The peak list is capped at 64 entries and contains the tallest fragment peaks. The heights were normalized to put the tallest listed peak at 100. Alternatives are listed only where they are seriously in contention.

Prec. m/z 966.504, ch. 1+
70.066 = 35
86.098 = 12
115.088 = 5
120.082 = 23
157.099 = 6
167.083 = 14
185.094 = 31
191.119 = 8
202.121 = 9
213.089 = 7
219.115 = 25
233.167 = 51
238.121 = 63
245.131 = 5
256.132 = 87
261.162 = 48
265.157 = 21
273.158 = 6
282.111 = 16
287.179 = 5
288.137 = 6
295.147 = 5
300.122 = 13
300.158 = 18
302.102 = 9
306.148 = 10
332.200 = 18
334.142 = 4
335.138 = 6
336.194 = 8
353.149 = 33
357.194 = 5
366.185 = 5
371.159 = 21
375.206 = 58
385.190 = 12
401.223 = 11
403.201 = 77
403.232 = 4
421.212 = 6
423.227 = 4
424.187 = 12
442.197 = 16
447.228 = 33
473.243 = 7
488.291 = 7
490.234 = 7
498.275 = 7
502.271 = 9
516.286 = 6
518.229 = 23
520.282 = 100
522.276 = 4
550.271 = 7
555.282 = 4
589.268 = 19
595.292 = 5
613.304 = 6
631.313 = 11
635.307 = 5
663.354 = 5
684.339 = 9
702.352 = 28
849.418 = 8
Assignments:
- 520.282: y(5)
- 256.132: internal-PSA
- 403.201: internal-PSAF
- 238.121: internal-PSA-H2O
- 233.167: a(2)
- 261.162: b(2)
- 70.066: Imm-P
- 447.228: b(4)
- 702.352: b(7)
- 120.082: Imm-F
- 371.159: internal-ADPS
- 265.157: y(2)
- 332.200: b(3)
- 300.158: internal-LAD
- 282.111: internal-DPS-H2O
- 300.122: internal-DPS
- 86.098: Imm-L/I
- 631.313: b(6)
- 306.148: internal-SAF
- 684.339: b(7)-H2O
- 502.271: y(5)-H2O
- 849.418: b(8)
- 336.194: y(3)
- 288.137: internal-SAF-H2O
- 613.304: b(6)-H2O
- 635.307: y(6)
- 423.227: y(4)
Proposed peptide: FLADPSAFV (firm, 99%)
Modified residues: none
Chemical formula: C47H67N9O13
Calculated monoisotopic mass: 965.4858 Da
Matched intensity: 64%
Bonds covered: 7 of 8
Neutral mass: 965.497 Da
Order not fixed by the main ion series: F1-L2

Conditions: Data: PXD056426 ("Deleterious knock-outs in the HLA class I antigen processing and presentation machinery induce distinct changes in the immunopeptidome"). Sample from Homo sapiens. Sample conditions: strain: HAP1; material: cultured cells; extract: HLA class I immunopeptides (W6/32 immunoprecipitation). Undigested sample; no protease applied. Peptides were fragmented with HCD and the spectra were recorded on Q Exactive HF.